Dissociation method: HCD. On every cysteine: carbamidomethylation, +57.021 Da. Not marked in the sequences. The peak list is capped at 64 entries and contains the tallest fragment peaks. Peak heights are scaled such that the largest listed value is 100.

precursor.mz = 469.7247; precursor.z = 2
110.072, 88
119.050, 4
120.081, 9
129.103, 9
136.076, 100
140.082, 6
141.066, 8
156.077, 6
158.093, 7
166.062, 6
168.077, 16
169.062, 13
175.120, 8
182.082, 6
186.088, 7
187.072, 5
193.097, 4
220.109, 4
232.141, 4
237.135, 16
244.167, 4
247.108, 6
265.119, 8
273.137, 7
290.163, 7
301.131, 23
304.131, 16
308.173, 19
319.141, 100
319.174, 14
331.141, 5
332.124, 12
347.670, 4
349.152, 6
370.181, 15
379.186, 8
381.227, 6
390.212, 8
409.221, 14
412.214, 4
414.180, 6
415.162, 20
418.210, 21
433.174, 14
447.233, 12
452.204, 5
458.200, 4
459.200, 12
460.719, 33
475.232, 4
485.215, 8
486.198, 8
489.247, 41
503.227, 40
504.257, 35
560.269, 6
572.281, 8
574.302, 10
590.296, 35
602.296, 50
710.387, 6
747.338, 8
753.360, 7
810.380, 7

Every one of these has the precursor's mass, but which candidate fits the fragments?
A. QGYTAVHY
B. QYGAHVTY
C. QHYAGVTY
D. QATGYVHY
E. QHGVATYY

Choice A (QGYTAVHY).

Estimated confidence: 99%
Labelled peaks: 110.072: imm. H | 136.076: imm. Y | 158.093: a2 | 168.077: b2-H2O | 169.062: b2-NH3 | 182.082: y1 | 186.088: b2 | 237.135: int(VH) | 247.108: int(YT-H2O) | 265.119: int(YT) | 301.131: y2-H2O | 308.173: int(AVH) | 319.141: y2 | 331.141: b3-H2O | 332.124: b3-NH3 | 349.152: b3 | 370.181: b7-H2O++ | 379.186: b7++ | 409.221: int(TAVH) | 418.210: y3 | 433.174: b4-NH3 | 460.719: prec-H2O++ | 489.247: y4 | 503.227: b5-H2O | 572.281: y5-H2O | 590.296: y5 | 602.296: b6-H2O | 753.360: y6 | 810.380: y7